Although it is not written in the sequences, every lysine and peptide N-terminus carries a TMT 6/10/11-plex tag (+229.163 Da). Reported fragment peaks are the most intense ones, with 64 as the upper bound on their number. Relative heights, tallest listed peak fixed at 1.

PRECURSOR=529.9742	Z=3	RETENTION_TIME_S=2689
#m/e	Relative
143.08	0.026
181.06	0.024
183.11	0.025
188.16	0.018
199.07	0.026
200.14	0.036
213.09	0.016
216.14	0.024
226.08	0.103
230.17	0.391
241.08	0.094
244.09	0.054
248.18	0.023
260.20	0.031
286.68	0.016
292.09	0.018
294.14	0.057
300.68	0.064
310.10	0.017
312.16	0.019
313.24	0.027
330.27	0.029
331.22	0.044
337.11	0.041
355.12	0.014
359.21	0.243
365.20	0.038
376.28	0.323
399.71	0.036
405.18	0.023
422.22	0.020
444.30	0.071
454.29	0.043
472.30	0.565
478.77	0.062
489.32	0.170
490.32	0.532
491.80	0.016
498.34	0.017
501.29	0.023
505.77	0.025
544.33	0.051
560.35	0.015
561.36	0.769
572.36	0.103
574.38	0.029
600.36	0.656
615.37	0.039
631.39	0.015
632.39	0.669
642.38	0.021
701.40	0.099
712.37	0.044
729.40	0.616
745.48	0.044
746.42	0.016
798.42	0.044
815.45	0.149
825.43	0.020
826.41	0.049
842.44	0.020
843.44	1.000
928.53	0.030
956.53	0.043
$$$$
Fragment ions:
y1: 376.28
y2: 490.32
y3: 561.36
y4: 632.39
y5: 745.48
b1: 359.21
b2: 472.30
b3: 600.36
b4: 729.40
b5: 843.44
b6: 956.53
y3-NH3: 544.33
b2-H2O: 454.29
b4-NH3: 712.37
b5-H2O: 825.43
b5-NH3: 826.41
a1: 331.22
a2: 444.30
a3: 572.36
a4: 701.40
a5: 815.45
a6: 928.53
int. AA: 143.08
int. EN-H2O: 226.08
int. EN: 244.09
whole tag: 230.17
Putative IDs:
1. ELQENIAANK | confident, 99%
Mods: only the fixed ones | Calculated mass: 1586.9034 Da | Matched intensity: 84% | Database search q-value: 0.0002 | Source protein: Nucleoprotein TPR (Mgtor, A1Z8P9) | Observed mass: 1586.901 Da | Order taken from the database: none

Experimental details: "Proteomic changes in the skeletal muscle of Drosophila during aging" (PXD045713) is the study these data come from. Sample from Drosophila melanogaster. Conditions of this sample: run type: fraction series; strain: w1118; material: thorax (skeletal muscle), male; mixed conditions: age 1 week and 8 weeks; fraction: 9. Digestion: trypsin. Instrument: Orbitrap Fusion, HCD.